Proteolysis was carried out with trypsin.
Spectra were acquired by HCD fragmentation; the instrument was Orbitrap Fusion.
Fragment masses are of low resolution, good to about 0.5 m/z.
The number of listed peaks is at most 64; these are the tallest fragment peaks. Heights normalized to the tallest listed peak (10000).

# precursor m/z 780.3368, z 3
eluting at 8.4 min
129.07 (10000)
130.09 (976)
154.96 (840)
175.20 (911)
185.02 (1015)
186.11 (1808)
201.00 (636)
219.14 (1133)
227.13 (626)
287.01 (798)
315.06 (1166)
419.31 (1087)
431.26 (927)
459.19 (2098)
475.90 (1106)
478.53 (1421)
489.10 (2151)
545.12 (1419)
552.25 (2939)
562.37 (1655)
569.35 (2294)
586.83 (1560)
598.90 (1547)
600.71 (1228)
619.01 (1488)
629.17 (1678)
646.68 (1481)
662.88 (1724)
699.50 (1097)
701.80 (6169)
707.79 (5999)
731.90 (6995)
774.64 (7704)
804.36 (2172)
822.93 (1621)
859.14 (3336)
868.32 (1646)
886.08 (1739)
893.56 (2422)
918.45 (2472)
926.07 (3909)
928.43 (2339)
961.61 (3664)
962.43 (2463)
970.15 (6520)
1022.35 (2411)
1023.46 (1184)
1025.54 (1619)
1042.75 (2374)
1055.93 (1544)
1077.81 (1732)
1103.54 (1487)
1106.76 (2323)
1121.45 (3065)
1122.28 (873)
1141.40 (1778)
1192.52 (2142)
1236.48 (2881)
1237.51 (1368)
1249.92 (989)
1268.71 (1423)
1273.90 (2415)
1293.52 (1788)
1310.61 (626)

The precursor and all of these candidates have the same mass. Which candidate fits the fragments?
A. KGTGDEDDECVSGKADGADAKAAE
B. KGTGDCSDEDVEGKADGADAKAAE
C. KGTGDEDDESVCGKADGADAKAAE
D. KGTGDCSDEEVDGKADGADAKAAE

D, that is, KGTGDCSDEEVDGKADGADAKAAE. Tally of matched b and y ions: 18 for A, 20 for B, 18 for C and 22 for D.

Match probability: 0.99
Ions assigned:
* 186.11 = b2
* 201.00 = y2-H2O
* 219.14 = y2
* 287.01 = b3
* 431.26 = a5
* 459.19 = b5
* 552.25 = y12^2+
* 562.37 = b6
* 619.01 = b12^2+
* 707.79 = b22^3+
* 774.64 = parent-H2O^3+
* 804.36 = b16^2+
* 868.32 = b18^2+
* 918.45 = y10
* 926.07 = b19^2+
* 961.61 = b20^2+
* 1022.35 = b10
* 1023.46 = b10 13C
* 1025.54 = b21^2+
* 1077.81 = y22^2+
* 1103.54 = y12
* 1121.45 = b11
* 1122.28 = b11 13C
* 1236.48 = b12
* 1237.51 = b12 13C
* 1293.52 = b13